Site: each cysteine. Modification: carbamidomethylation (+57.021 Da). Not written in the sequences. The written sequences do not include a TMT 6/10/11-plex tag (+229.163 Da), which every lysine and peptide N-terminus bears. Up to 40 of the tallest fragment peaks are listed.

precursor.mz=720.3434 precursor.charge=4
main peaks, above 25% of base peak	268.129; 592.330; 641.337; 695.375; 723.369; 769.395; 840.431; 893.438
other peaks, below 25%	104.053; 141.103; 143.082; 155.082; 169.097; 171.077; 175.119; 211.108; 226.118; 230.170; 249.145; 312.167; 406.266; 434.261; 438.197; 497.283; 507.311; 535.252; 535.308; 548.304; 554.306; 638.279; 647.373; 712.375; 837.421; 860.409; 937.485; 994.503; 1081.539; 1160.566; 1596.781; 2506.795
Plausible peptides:
* GFTGMP(ox)GPP(ox)GPP(ox)GPSGESGPAGASGPAGPR [0.60]
Measured neutral mass: 2877.344 Da
What each peak is: imm. M (104.053); int. PA-CO (141.103); int. P(ox)G-CO (143.082); int. GP (155.082); int. PA (169.097); int. P(ox)G (171.077); y1 (175.119); int. PP(ox) (211.108); int. GPA (226.118); cleaved tag (230.170); y5^2 (249.145); int. P(ox)GP (268.129); y3-NH3 (312.167); a2 (406.266); b2 (434.261); int. P(ox)GPP(ox)G (438.197); y5 (497.283); a3 (507.311); int. P(ox)GPP(ox)GP (535.252); b3 (535.308); y6 (554.306); b4 (592.330); y7 (641.337); a5 (695.375); y8 (712.375); b5 (723.369); y9 (769.395); y10 (840.431); b7 (893.438); y11 (937.485); y12 (994.503); y13 (1081.539); b10 (1160.566)

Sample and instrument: Species of origin: Danio rerio. Proteolysis: trypsin. Instrument = Q Exactive.